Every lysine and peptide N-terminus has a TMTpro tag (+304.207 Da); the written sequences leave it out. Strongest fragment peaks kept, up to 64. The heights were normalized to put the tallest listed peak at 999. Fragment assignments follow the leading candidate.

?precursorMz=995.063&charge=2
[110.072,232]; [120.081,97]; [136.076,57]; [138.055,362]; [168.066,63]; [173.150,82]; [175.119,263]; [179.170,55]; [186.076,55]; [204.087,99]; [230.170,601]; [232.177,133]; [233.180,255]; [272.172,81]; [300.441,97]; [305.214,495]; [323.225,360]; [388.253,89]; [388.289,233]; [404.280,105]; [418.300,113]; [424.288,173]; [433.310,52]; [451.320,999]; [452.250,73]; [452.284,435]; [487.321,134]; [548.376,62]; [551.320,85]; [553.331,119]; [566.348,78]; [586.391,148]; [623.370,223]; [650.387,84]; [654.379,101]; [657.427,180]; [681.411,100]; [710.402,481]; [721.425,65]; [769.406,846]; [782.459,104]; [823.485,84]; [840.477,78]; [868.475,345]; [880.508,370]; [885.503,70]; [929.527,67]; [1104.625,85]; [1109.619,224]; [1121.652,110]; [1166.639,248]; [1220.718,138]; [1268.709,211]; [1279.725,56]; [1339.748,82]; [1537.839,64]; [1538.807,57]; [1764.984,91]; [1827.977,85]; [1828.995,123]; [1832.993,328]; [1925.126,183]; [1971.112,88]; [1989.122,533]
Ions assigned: {"y1 +K": 451.32, "y2 +D": 566.35, "y3 +G": 623.37, "y4 +S": 710.40, "y5 +I": 823.49, "y6 +G": 880.51, "y8 +QL": 1121.65, "y9 +V": 1220.72, "y12 +TTD": 1537.84, "b1 +F": 452.28, "b2 +T": 553.33, "b3 +T": 654.38, "b4 +D": 769.41, "b5 +V": 868.48, "b7 +QL": 1109.62, "b8 +G": 1166.64, "b9 +I": 1279.73, "b12 +SGD": 1538.81, "y1-18": 433.31, "y8-17": 1104.63, "a1": 424.29, "a5": 840.48, "parent": 1989.12, "immonium F": 120.08, "whole tag": 305.21}
Proposed peptide: FTTDVQLGISGDK
Match confidence: near certain
Could also be: nothing close
Modifications: only the fixed ones | Formula: C76[13C]14H147N17[15N]4O28 | Explained intensity: 53% | Bond coverage: 11 of 12 | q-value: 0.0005 | From protein: Target of rapamycin complex 2 subunit MAPKAP1 (MAPKAP1, Q9BPZ7) | Protein positions: 396-408 | Species: Homo sapiens

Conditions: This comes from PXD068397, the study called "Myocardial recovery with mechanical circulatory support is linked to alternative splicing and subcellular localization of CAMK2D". The sample was obtained from Homo sapiens. enzyme=trypsin. Spectrometer: Q Exactive HF-X. The software merged each recognised isotope cluster into one peak at charge 1.